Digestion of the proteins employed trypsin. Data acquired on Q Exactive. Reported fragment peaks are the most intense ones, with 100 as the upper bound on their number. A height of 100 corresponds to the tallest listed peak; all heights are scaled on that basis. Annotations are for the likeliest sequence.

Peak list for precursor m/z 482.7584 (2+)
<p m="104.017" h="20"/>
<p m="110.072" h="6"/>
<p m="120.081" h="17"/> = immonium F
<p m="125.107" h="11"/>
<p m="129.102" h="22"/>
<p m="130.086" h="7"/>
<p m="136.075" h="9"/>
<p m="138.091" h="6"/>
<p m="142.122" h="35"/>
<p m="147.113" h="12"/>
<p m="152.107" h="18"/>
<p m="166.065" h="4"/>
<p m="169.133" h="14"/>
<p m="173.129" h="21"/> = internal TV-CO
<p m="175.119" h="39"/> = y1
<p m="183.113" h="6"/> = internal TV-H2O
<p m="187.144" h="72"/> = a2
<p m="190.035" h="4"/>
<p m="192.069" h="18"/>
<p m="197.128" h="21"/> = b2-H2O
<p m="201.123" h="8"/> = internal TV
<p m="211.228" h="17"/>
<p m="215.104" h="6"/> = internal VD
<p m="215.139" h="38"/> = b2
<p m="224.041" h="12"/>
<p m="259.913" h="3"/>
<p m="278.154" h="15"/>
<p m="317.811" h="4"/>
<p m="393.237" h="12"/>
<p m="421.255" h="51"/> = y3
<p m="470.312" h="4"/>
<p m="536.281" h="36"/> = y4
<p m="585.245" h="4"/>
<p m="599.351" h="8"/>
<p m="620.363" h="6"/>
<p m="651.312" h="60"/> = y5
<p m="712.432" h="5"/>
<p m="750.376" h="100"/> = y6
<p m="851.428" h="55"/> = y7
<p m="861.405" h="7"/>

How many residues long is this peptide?
Length: 8 residues.

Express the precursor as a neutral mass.
The neutral mass is 963.502 Da, from (m/z − 1.00728) × 2.

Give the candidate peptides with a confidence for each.
LTVDDFVR, probability 0.99